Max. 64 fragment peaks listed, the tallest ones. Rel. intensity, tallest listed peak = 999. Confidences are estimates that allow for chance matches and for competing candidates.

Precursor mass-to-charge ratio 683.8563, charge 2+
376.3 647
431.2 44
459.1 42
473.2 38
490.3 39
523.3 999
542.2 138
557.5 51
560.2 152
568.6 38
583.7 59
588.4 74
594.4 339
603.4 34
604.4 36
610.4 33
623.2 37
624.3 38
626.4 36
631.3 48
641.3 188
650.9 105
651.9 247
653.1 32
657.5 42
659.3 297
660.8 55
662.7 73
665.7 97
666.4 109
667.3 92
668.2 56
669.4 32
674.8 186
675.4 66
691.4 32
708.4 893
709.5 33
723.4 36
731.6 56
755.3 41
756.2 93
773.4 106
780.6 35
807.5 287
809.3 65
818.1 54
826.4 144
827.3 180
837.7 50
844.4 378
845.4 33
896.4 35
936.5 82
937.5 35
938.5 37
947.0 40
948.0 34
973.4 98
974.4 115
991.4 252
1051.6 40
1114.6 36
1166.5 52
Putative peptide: SLDDEVNAFK[TMT6plex]
Probability correct: 0.99
Mods: a TMT 6/10/11-plex tag on K10
Chemical formula: C57[13C]4H96N13[15N]O21
Theoretical neutral mass: 1365.6979 Da
Error: +0.1 ppm
Share of listed intensity explained: 74%
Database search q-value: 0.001
Protein's organism: Homo sapiens
Observed mass: 1365.698 Da
Stretches of unproven order: S1-L2
Marked peaks: y1 at 376.3, b4 at 431.2, y2 at 523.3, b5-H2O at 542.2, b5 at 560.2, y3 at 594.4, b6-H2O at 641.3, b6 at 659.3, p-H2O^2 at 674.8, y4-NH3 at 691.4, y4 at 708.4, y4 13C at 709.5, b7-H2O at 755.3, b7-NH3 at 756.2, b7 at 773.4, y5 at 807.5, b8-H2O at 826.4, b8-NH3 at 827.3, b8 at 844.4, b8 13C at 845.4, y6 at 936.5, y6 13C at 937.5, b9-H2O at 973.4, b9-NH3 at 974.4, b9 at 991.4, y7 at 1051.6, y8 at 1166.5

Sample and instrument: The sample originates from Homo sapiens. The digestion used trypsin. Mass spectrometer: Orbitrap Fusion Lumos. Fragmentation method: CID. MS2 resolution: low (0.5 m/z tolerance).